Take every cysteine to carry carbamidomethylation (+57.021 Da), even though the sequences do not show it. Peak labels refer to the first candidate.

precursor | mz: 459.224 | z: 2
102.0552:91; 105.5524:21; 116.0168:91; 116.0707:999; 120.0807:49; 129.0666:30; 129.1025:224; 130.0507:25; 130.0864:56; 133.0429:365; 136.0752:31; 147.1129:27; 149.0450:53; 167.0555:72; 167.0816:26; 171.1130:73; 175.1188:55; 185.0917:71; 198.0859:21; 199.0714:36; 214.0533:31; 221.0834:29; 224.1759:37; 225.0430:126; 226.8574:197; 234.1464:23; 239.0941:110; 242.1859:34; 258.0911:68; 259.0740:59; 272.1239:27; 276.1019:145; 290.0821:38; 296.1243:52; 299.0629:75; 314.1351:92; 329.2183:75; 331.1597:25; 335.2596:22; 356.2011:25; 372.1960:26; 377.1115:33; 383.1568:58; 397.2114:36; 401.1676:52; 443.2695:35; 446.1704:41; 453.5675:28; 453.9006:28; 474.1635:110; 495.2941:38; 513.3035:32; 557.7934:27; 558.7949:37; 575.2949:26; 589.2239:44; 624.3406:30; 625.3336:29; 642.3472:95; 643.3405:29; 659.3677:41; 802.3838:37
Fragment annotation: 116.0707: y1 +P | 276.1019: y2 +C | 589.2239: y5 +PSE | 242.1859: b2 +KL | 329.2183: b3 +S | 513.3035: b5 +PS | 642.3472: b6 +E | 802.3838: b7 +C | 258.0911: y2-H2O | 474.1635: y4-H2O | 224.1759: b2-H2O | 495.2941: b5-H2O | 624.3406: b6-H2O | 272.1239: int. SPS | 296.1243: int. PSE-H2O | 314.1351: int. PSE | 377.1115: int. SEC | 401.1676: int. SPSE | 102.0552: imm E | 133.0429: imm C(cam)
Ranking:
1. KLSPSECP (prob. 98%)
Chemical formula: C38H64N10O14S; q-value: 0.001; Neutral mass: 916.433 Da; Stretches of unproven order: K1-L2, P4-S5

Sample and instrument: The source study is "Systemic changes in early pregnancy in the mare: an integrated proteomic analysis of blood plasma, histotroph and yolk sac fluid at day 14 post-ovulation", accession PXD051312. The specimen is from Equus caballus. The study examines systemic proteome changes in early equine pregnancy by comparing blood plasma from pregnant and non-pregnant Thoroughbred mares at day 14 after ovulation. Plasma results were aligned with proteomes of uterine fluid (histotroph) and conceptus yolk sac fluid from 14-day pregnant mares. Conditions of this sample: health: non-pregnant; time: day 14 post-ovulation. The digesting enzyme was trypsin. Note that fragmentation was by HCD.